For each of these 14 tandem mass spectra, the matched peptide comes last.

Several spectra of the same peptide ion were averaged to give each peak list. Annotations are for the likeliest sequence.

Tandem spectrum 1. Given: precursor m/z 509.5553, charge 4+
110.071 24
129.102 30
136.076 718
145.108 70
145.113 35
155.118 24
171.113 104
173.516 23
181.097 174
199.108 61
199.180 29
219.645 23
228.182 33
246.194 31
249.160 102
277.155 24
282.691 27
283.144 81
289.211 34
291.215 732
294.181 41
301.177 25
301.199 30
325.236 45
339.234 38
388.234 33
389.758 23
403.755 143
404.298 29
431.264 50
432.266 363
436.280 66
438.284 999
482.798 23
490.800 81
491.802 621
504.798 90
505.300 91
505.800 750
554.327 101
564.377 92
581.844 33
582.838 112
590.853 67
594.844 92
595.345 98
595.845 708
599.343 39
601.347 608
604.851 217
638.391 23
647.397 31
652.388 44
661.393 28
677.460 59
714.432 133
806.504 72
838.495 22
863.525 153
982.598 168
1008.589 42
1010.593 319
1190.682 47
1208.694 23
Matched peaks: imm. Y 136.076; intact tag 145.108; internal PT-CO 171.113; internal PT-H2O 181.097; internal PT 199.108; y2 2+ 219.645; internal LY-CO 249.160; internal LY 277.155; b2 2+ 282.691; y1 291.215; y3 2+ 301.177; b3 2+ 339.234; b4 2+ 403.755; b5 2+ 432.266; y2 438.284; y7-NH3 2+ 504.798; parent-NH3 4+ 505.300; b6 2+ 505.800; b7 2+ 554.327; b2 564.377; b8-H2O 2+ 595.845; y3 601.347; b8 2+ 604.851; b9-H2O 2+ 652.388; b9 2+ 661.393; b3 677.460; y4 714.432; b4 806.504; b5 863.525; a6 982.598; y7-NH3 1008.589; b6 1010.593; b8-H2O 1190.682; b8 1208.694
Best candidate: [iTRAQ4plex]-FK[iTRAQ4plex]IEGFPTLLYFK[iTRAQ4plex]
Estimated confidence: confident
Runners-up: n/a
Molecular formula: C94[13C]9H155N18[15N]3O21
Bond coverage: 11 of 12
Order not shown by the fragments: F1-K2

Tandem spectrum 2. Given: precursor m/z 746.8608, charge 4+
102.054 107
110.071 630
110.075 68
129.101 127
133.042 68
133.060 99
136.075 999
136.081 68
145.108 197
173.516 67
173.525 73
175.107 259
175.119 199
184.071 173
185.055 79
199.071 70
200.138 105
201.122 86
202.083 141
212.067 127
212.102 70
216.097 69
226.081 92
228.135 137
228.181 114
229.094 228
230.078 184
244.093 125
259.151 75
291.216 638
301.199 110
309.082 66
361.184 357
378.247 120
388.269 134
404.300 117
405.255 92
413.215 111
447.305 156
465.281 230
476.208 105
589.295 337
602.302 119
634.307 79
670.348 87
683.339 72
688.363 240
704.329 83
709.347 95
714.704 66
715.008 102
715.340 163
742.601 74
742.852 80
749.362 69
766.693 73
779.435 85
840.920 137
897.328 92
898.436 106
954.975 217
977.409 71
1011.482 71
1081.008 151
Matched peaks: imm. E 102.054; imm. H 110.071; intact tag 145.108; y1 175.119; y3 361.184; y7 2+ 413.215; y4 476.208; y5 589.295; b4 634.307; y6-H2O 670.348; y6 688.363; parent-NH3 4+ 742.601; parent-NH3 4+ M+1 742.852; y15 2+ 840.920; y16 2+ 898.436; y17 2+ 954.975; y9 1011.482
Best candidate: [iTRAQ4plex]-FNNNDNNVIDGERVIDGEHVIDGER
Estimated confidence: confident
Runners-up: n/a
Molecular formula: C121[13C]3H194N39[15N]O46
Bond coverage: 11 of 24
Order not shown by the fragments: F1-N4, D5-V8, G11-D16, G17-E18, G23-E24

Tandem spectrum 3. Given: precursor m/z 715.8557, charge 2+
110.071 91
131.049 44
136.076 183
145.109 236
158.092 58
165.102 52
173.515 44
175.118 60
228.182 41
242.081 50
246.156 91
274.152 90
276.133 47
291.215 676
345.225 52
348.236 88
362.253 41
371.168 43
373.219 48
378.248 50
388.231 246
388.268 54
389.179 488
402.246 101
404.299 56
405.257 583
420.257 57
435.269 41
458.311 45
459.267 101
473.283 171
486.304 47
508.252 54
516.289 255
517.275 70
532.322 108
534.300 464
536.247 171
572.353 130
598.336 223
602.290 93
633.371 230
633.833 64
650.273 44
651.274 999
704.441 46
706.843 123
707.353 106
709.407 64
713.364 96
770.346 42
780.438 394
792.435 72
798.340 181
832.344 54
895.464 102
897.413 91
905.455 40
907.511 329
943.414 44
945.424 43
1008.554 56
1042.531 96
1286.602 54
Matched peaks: intact tag 145.109; a1 246.156; b1 274.152; y1 291.215; b2-H2O 371.168; y2-NH3 388.231; b2 389.179; y2 405.257; a3 508.252; y3-H2O 516.289; y3-NH3 517.275; y3 534.300; b3 536.247; y4 633.371; b4 651.274; a5 770.346; y5 780.438; b5 798.340; y6 895.464; b6 897.413; y7 1042.531
Best candidate: [iTRAQ4plex]-EDFDFVENK[iTRAQ4plex]
Estimated confidence: confident
Runners-up: n/a
Molecular formula: C59[13C]6H95N13[15N]2O21
Bond coverage: 8 of 8
Order not shown by the fragments: none

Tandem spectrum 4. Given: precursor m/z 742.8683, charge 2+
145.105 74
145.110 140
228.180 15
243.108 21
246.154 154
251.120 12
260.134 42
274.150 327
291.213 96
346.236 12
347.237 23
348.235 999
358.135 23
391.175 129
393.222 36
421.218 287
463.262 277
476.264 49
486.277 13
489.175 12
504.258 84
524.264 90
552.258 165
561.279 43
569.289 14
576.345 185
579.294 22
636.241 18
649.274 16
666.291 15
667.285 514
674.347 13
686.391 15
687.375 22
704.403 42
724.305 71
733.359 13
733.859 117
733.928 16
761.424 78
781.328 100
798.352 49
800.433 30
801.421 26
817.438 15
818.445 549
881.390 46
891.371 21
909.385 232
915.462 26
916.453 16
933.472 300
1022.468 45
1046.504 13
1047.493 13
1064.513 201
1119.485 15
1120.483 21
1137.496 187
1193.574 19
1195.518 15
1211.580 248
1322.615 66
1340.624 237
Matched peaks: intact tag 145.110; internal GGQ 243.108; a1 246.154; b1 274.150; y1 291.213; y2 348.235; internal DGGQ 358.135; a2 393.222; b2 421.218; y3 463.262; a3 524.264; b3 552.258; y4 576.345; b4-H2O 649.274; b4 667.285; y5-H2O 686.391; y5-NH3 687.375; y5 704.403; b5 724.305; parent-H2O 2+ 733.859; y6 761.424; b6 781.328; y7-H2O 800.433; y7-NH3 801.421; y7 818.445; a7 881.390; b7-H2O 891.371; b7 909.385; y8-H2O 915.462; y8-NH3 916.453; y8 933.472; b8 1022.468; y9-H2O 1046.504; y9-NH3 1047.493; y9 1064.513; b9-H2O 1119.485; b9 1137.496; y10-H2O 1193.574; y10 1211.580
Best candidate: [iTRAQ4plex]-EFMDGGQIDGK[iTRAQ4plex]
Estimated confidence: confident
Runners-up: n/a
Molecular formula: C58[13C]6H101N15[15N]2O21S
Bond coverage: 10 of 10
Order not shown by the fragments: none

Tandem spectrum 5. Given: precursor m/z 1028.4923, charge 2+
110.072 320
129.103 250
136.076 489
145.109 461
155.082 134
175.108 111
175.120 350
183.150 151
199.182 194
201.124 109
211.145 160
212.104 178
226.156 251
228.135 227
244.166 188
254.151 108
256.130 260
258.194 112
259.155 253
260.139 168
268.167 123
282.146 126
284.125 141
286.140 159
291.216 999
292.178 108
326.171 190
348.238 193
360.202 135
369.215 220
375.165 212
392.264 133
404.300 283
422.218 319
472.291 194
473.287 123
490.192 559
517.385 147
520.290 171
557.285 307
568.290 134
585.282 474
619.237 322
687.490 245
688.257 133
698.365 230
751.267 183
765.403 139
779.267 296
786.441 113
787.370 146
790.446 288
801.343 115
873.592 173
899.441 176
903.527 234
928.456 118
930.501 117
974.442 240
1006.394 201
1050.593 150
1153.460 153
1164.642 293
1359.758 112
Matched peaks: intact tag 145.109; y1 175.120; b1 260.139; b2 375.165; b3 490.192; b4 619.237; a5 751.267; b5 779.267; y7 790.446; y8 903.527; b7 1006.394; y9 1050.593; b8 1153.460; y10 1164.642
Best candidate: [iTRAQ4plex]-DDDEC[Carbamidomethyl]INFITSISNIR
Estimated confidence: confident
Runners-up: n/a
Molecular formula: C83[13C]3H138N23[15N]O32S
Bond coverage: 10 of 15
Order not shown by the fragments: T10-I15

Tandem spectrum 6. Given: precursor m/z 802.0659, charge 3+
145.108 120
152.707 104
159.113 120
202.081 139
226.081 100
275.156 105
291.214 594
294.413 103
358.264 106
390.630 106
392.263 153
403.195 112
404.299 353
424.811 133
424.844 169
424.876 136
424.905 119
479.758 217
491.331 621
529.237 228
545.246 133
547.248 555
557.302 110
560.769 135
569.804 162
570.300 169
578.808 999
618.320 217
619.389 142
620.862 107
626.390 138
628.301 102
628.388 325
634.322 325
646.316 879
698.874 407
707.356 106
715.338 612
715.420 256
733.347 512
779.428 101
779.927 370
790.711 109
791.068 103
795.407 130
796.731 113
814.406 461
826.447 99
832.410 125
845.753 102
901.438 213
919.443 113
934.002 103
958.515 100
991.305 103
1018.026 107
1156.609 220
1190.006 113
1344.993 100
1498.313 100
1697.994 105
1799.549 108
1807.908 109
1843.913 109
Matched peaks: intact tag 145.108; internal SN 202.081; y1 291.214; b2 403.195; y2 404.299; y7 2+ 479.758; y3 491.331; b4-H2O 529.237; b4 547.248; y9-H2O 2+ 569.804; y9-NH3 2+ 570.300; y9 2+ 578.808; a5 618.320; b5-H2O 628.301; y4 628.388; y10-NH3 2+ 634.322; b5 646.316; b6-H2O 715.338; y5 715.420; b6 733.347; b7-H2O 814.406; y6-H2O 826.447; b7 832.410; b8-H2O 901.438; b8 919.443; y7 958.515; y9 1156.609
Best candidate: [iTRAQ4plex]-EESGVSVSNSQPTNESHSIK[iTRAQ4plex]
Estimated confidence: confident
Runners-up: n/a
Molecular formula: C93[13C]6H162N28[15N]2O39
Bond coverage: 13 of 19
Order not shown by the fragments: E1-E2, S3-G4, N9-Q11, P12-T13, N14-E15

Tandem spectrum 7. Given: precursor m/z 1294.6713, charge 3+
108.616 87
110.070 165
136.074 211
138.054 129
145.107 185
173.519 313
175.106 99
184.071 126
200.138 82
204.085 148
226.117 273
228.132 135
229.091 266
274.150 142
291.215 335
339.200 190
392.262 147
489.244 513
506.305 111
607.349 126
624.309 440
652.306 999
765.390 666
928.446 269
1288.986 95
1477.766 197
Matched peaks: imm. Y 136.074; intact tag 145.107; internal IN-CO 200.138; internal PQ 226.117; internal IN 228.132; internal NN 229.091; b1 274.150; y1 291.215; internal PQI 339.200; y2 392.262; b3 489.244; y3 506.305; y4 607.349; a4 624.309; b4 652.306; b5 765.390; b6 928.446; parent-NH3 3+ 1288.986; y23 2+ 1477.766
Best candidate: [iTRAQ4plex]-ETNYIYPQIIEDININK[iTRAQ4plex]NNNNNINQTNTK[iTRAQ4plex]
Estimated confidence: probable
Runners-up: n/a
Molecular formula: C159[13C]9H269N46[15N]3O56
Bond coverage: 9 of 28
Order not shown by the fragments: T2-N3, P7-Q25

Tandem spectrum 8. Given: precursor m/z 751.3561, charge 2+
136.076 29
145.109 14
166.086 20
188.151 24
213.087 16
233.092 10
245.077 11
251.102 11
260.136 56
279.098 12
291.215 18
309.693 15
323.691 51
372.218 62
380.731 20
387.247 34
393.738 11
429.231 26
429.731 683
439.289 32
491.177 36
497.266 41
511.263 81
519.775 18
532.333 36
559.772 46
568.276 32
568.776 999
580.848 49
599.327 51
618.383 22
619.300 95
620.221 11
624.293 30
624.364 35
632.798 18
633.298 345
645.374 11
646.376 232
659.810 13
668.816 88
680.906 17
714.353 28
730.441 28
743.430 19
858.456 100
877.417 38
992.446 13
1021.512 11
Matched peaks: imm. Y 136.076; intact tag 145.109; y1 166.086; internal PD 213.087; internal DE 245.077; internal DY-CO 251.102; b1 260.136; internal DY 279.098; internal K[iTRAQ4plex]N 387.247; b5 2+ 429.731; internal PDYD 491.177; b6 2+ 511.263; b2 532.333; b7-H2O 2+ 559.772; b7 2+ 568.776; internal K[iTRAQ4plex]NPD 599.327; a3 618.383; internal PDYDE 620.221; b8-H2O 2+ 624.293; b8 2+ 633.298; b3 646.376; b9-H2O 2+ 659.810; b9 2+ 668.816; b4 743.430; b5 858.456; b6 1021.512
Best candidate: [iTRAQ4plex]-DK[iTRAQ4plex]NPDYDEAF
Estimated confidence: confident
Runners-up: n/a
Molecular formula: C61[13C]6H96N14[15N]2O23
Bond coverage: 9 of 9
Order not shown by the fragments: none

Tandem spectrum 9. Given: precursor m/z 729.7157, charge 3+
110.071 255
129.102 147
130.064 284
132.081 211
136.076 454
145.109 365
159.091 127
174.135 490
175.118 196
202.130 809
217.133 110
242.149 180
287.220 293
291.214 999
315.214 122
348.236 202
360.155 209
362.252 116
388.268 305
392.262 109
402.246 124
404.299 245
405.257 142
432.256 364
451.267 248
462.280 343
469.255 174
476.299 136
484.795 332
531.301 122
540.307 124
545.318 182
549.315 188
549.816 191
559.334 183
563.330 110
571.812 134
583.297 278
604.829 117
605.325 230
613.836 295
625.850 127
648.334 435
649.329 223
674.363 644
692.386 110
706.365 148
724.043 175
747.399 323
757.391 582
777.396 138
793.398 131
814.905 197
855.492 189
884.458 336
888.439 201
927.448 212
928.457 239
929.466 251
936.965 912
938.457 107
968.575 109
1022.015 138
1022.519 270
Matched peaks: intact tag 145.109; a1 174.135; y1 175.118; b1 202.130; a2 287.220; b2 315.214; internal PFD 360.155; y3 469.255; y6 2+ 484.795; y7-H2O 2+ 540.307; y7 2+ 549.315; y7 2+ M+1 549.816; b4 559.334; y4 583.297; y8-H2O 2+ 604.829; y8-NH3 2+ 605.325; y8 2+ 613.836; b5 674.363; parent-NH3 3+ 724.043; y11 2+ 757.391; y12 2+ 814.905; y5 855.492; y13 2+ 888.439; y14-NH3 2+ 928.457; y14 2+ 936.965; y6 968.575
Best candidate: [iTRAQ4plex]-GLPFDASEEEIK[iTRAQ4plex]NFFR
Estimated confidence: confident
Runners-up: n/a
Molecular formula: C95[13C]6H151N23[15N]2O29
Bond coverage: 12 of 15
Order not shown by the fragments: A6-E8

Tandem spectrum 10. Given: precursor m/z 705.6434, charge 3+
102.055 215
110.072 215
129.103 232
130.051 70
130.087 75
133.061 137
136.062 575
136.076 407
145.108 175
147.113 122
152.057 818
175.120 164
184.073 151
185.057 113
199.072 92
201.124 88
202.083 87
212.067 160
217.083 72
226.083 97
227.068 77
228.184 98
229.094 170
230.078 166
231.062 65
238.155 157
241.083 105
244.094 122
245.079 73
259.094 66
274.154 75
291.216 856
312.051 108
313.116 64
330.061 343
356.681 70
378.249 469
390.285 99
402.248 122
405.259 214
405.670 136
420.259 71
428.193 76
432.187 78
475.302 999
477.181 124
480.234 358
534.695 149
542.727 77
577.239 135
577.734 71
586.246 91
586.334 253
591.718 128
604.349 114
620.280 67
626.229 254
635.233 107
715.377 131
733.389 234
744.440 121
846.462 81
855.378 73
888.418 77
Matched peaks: imm. E 102.055; imm. H 110.072; imm. Y 136.076; intact tag 145.108; internal NS-H2O 184.073; internal SL 201.124; internal NS 202.083; internal DN 230.078; internal DD 231.062; y3 2+ 238.155; internal EE-H2O 241.083; internal EE 259.094; b1 274.154; y1 291.216; y2 378.249; b6-H3PO4 2+ 428.193; y3 475.302; b6 2+ 477.181; b3-H3PO4 480.234; b7 2+ 534.695; b8-H3PO4 2+ 542.727; b9-H3PO4 2+ 586.246; y4-H2O 586.334; b8 2+ 591.718; y4 604.349; b9-H2O 2+ 626.229; b9 2+ 635.233; y5-H2O 715.377; y5 733.389; b6-H3PO4 855.378
Best candidate: [iTRAQ4plex]-EHS[Phospho]PYDDNSLEEPSK[iTRAQ4plex]
Estimated confidence: confident
Runners-up: n/a
Molecular formula: C81[13C]6H132N21[15N]2O36P
Bond coverage: 10 of 14
Order not shown by the fragments: H2-D6

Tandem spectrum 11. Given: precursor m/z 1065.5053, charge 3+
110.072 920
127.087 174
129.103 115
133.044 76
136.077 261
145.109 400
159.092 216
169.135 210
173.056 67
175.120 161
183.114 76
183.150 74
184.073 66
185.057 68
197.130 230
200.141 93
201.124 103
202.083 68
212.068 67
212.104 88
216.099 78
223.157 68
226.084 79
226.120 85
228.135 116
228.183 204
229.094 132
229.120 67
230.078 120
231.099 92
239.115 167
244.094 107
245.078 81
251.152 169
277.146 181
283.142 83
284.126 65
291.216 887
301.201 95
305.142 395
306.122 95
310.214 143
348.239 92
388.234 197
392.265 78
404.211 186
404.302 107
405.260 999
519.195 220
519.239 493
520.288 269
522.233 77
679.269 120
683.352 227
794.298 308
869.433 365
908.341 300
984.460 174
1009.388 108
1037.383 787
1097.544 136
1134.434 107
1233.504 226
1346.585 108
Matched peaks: imm. H 110.072; imm. C(cam) 133.044; imm. Y 136.077; intact tag 145.109; imm. W 159.092; internal PV-CO 169.135; internal TV-H2O 183.114; internal PV 197.130; internal TV 201.124; internal DN-CO 202.083; internal NE-CO 216.099; internal LH-CO 223.157; internal NE-H2O 226.084; internal ID 229.120; internal DN 230.078; internal TE 231.099; internal HT 239.115; internal NE 244.094; internal LH 251.152; a1 277.146; y1 291.216; b1 305.142; internal PVL 310.214; y2-NH3 388.234; b2 404.211; y2 405.260; b3 519.239; y3 520.288; b4 679.269; y4 683.352; b5 794.298; y5 869.433; b6 908.341; y6 984.460; a7 1009.388; b7 1037.383; y7 1097.544; b8 1134.434; b9 1233.504; b10 1346.585
Best candidate: [iTRAQ4plex]-C[Carbamidomethyl]VDC[Carbamidomethyl]DNEPVLLHTEATVIDWYDNK[iTRAQ4plex]
Estimated confidence: confident
Runners-up: n/a
Molecular formula: C133[13C]6H212N34[15N]2O46S2
Bond coverage: 17 of 23
Order not shown by the fragments: L11-V17

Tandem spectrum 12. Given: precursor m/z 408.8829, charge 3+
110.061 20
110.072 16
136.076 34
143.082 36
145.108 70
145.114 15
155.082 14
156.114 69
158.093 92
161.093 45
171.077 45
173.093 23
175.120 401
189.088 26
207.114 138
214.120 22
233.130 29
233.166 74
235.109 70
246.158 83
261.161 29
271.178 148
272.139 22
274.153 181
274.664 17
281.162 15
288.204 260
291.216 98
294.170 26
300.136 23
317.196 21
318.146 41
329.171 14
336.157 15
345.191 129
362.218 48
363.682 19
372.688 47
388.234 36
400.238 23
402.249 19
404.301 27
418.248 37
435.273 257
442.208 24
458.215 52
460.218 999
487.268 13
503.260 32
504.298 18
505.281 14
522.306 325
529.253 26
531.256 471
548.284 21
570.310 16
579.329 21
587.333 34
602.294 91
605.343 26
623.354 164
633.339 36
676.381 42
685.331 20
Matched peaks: internal AA 143.082; intact tag 145.108; internal AT-H2O 155.082; y1-NH3 158.093; internal TS-CO 161.093; internal TS-H2O 171.077; internal AT 173.093; y1 175.120; internal TS 189.088; internal SF-CO 207.114; internal FL-CO 233.166; internal SF 235.109; a1 246.158; internal FL 261.161; y2-NH3 271.178; b1 274.153; y2 288.204; a2 317.196; internal TSF-H2O 318.146; internal TSF 336.157; b2 345.191; y3-NH3 418.248; y3 435.273; b3-H2O 442.208; b3 460.218; a4 503.260; y4-H2O 504.298; y4-NH3 505.281; y4 522.306; b4 531.256; b5 602.294; y5-H2O 605.343; y5 623.354; y6-H2O 676.381; b6-H2O 685.331
Best candidate: [iTRAQ4plex]-EADAATSFLR
Estimated confidence: confident
Runners-up: n/a
Molecular formula: C50[13C]3H85N14[15N]O18
Bond coverage: 9 of 9
Order not shown by the fragments: none

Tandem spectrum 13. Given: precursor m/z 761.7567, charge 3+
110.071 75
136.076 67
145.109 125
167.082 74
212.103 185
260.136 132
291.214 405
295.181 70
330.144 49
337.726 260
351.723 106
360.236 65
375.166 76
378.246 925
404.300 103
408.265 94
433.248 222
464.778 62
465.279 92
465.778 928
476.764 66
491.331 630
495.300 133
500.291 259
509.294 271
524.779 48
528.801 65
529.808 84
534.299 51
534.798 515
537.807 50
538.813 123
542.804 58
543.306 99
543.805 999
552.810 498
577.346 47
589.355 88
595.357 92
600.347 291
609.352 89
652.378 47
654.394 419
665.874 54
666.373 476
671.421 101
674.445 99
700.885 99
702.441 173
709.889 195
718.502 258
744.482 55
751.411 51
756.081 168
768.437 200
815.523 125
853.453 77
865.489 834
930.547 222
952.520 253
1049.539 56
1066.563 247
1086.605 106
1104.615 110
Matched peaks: imm. Y 136.076; intact tag 145.109; internal PN 212.103; b1 260.136; y1 291.214; b3 2+ 295.181; b4 2+ 351.723; y2-H2O 360.236; internal PNY 375.166; y2 378.246; b5 2+ 408.265; y6 2+ 433.248; b6 2+ 465.778; y7 2+ 476.764; y3 491.331; b7-H2O 2+ 500.291; b7 2+ 509.294; y8-H2O 2+ 524.779; b8-H2O 2+ 543.805; b8 2+ 552.810; b3 589.355; b9-H2O 2+ 600.347; b9 2+ 609.352; y4 654.394; b10 2+ 666.373; a4 674.445; b11-H2O 2+ 700.885; b4 702.441; b11 2+ 709.889; y5-NH3 751.411; parent-NH3 3+ 756.081; y5 768.437; b5 815.523; y6 865.489; b6 930.547; y7 952.520; y8-NH3 1049.539; y8 1066.563; b8-H2O 1086.605; b8 1104.615
Best candidate: [iTRAQ4plex]-DK[iTRAQ4plex]GILDSSINSPNYLSK[iTRAQ4plex]
Estimated confidence: confident
Runners-up: n/a
Molecular formula: C92[13C]9H167N24[15N]3O32
Bond coverage: 15 of 16
Order not shown by the fragments: K2-G3

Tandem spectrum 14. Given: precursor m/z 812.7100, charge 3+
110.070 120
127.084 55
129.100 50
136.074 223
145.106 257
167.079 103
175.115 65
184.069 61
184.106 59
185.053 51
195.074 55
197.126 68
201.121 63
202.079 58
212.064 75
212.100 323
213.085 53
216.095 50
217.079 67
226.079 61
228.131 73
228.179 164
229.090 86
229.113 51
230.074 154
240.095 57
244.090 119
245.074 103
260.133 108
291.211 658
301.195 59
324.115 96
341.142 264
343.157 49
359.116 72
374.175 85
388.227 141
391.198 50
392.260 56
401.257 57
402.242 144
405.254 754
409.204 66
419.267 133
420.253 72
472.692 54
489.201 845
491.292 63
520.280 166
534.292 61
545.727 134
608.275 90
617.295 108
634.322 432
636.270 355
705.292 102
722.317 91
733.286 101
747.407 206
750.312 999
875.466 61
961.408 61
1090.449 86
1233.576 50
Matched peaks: intact tag 145.106; internal NP-CO 184.106; internal ND-CO 202.079; internal NP 212.100; internal NE-CO 216.095; internal DE-CO 217.079; internal NE-H2O 226.079; internal LN 228.131; internal ND 230.074; internal NE 244.090; internal DE 245.074; b1 260.133; y1 291.211; internal PNE 341.142; internal LND 343.157; internal NDE 359.116; b2 374.175; y2-NH3 388.227; y2 405.254; b3 489.201; y3 520.280; a4 608.275; y9 2+ 617.295; y4 634.322; b4 636.270; a5 722.317; b5-NH3 733.286; y5 747.407; b5 750.312; y6 875.466; b7 961.408; b8 1090.449; y9 1233.576
Best candidate: [iTRAQ4plex]-DNDFNPNELNDEQINDNK[iTRAQ4plex]
Estimated confidence: confident
Runners-up: n/a
Molecular formula: C95[13C]6H154N28[15N]2O40
Bond coverage: 14 of 17
Order not shown by the fragments: P6-N7, N10-E12

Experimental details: Origin (species): Plasmodium falciparum. Fragmentation technique: HCD.